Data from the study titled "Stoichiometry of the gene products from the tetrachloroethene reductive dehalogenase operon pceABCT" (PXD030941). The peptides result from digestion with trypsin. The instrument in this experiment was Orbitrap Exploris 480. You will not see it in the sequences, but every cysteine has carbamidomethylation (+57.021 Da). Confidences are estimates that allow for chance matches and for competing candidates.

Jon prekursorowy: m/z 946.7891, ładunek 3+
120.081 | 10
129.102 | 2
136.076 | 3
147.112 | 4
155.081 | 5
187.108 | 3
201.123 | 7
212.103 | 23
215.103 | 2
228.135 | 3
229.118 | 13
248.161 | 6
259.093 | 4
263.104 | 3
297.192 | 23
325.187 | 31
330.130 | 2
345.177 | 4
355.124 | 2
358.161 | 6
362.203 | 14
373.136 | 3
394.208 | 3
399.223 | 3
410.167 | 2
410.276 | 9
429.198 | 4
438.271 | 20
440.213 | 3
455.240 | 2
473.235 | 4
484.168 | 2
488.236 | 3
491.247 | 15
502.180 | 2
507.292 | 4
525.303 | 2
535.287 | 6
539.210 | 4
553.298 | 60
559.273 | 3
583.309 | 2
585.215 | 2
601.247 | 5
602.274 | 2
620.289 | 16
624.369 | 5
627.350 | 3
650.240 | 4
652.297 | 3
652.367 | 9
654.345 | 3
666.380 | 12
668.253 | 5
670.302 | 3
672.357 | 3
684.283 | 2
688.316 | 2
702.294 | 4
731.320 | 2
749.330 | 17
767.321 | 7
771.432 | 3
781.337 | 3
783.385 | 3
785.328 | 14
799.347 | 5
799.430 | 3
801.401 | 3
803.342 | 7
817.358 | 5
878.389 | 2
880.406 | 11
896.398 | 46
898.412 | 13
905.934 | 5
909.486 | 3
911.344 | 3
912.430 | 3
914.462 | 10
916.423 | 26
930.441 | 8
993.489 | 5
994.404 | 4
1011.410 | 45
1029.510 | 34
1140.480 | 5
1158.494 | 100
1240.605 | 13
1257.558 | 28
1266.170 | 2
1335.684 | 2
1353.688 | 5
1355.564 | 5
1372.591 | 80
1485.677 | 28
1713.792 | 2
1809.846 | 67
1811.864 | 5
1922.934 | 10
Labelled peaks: 147.112 [y1] | 248.161 [y2] | 362.203 [y3] | 491.247 [y4] | 620.289 [y5] | 749.330 [y6] | 896.398 [y7] | 1158.494 [y9] | 1257.558 [y10] | 1372.591 [y11] | 1485.677 [y12] | 1809.846 [y16] | 1922.934 [y17] | 229.118 [b2] | 358.161 [b3] | 429.198 [b4] | 601.247 [b6] | 702.294 [b7] | 803.342 [b8] | 916.423 [b9] | 1029.510 [b10] | 1240.605 [b13] | 1353.688 [b14] | 129.102 [y1-18] | 345.177 [y3-17] | 473.235 [y4-18] | 602.274 [y5-18] | 731.320 [y6-18] | 878.389 [y7-18] | 994.404 [y8-17] | 1140.480 [y9-18] | 1355.564 [y11-17] | 684.283 [b7-18] | 785.328 [b8-18] | 898.412 [b9-18] | 1335.684 [b14-18] | 201.123 [a2] | 155.081 [int(PG)] | 187.108 [int(DV-28)] | 212.103 [int(PGG)] | 215.103 [int(DV)] | 228.135 [int(GGL)] | 259.093 [int(EE)] | 263.104 [int(FD)] | 325.187 [int(LPGG)] | 330.130 [int(EEA)] | 355.124 [int(EEN-18)] | 373.136 [int(EEN)] | 399.223 [int(GLID)] | 410.167 [int(FDF)] | 438.271 [int(PGGLI)] | 502.180 [int(EEEN)] | 539.210 [int(FDFE)] | 553.298 [int(PGGLID)] | 120.081 [F immonium]
ID: VEEAGDTTLLPGGLIDVFDFEEENTK
Conf.: confident, 99%
Also possible: nothing close
Chemical formula: C125H192N28O47; Precursor mass error: -1.4 ppm; Share of listed intensity explained: 76%; Cleavages seen: 20 of 25; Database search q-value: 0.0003